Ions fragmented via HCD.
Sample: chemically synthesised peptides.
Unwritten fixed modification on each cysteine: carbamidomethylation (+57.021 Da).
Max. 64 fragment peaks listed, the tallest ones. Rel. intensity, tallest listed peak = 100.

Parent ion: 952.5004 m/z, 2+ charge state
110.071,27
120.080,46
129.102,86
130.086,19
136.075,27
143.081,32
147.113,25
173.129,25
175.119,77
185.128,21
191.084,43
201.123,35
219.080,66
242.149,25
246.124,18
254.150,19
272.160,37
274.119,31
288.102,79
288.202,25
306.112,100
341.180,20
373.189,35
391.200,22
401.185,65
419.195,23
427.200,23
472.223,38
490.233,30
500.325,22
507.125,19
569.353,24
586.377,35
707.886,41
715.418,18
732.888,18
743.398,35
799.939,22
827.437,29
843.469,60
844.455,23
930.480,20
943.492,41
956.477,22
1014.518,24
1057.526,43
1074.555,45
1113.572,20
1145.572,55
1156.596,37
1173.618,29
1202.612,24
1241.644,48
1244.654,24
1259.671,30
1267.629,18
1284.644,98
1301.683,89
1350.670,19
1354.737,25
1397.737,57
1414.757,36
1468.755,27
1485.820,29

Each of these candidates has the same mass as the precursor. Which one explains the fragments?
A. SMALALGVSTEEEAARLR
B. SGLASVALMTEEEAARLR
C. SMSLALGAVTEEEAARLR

C fits best. Matches (b and y ions) = 9 for A, 6 for B and 19 for C.

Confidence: 99%
Peak annotations: [(143.081, "int. AA"), (173.129, "int. SL-CO"), (175.119, "y1"), (185.128, "int. LA"), (191.084, "a2"), (201.123, "int. SL"), (219.080, "b2"), (242.149, "int. ALG"), (254.150, "int. SLA-H2O"), (272.160, "int. SLA"), (288.102, "b3-H2O"), (288.202, "y2"), (306.112, "b3"), (391.200, "a4"), (401.185, "b4-H2O"), (419.195, "b4"), (472.223, "b5-H2O"), (490.233, "b5"), (569.353, "y5-NH3"), (586.377, "y5"), (707.886, "y13^2+"), (715.418, "y6"), (743.398, "y14^2+"), (799.939, "y15^2+"), (827.437, "y7-NH3"), (843.469, "y16^2+"), (844.455, "y7"), (943.492, "prec-H2O^2+"), (956.477, "y8-NH3"), (1057.526, "y9-NH3"), (1074.555, "y9"), (1156.596, "y10-NH3"), (1173.618, "y10"), (1244.654, "y11"), (1284.644, "y12-NH3"), (1301.683, "y12"), (1397.737, "y13-NH3"), (1414.757, "y13"), (1468.755, "y14-NH3"), (1485.820, "y14")]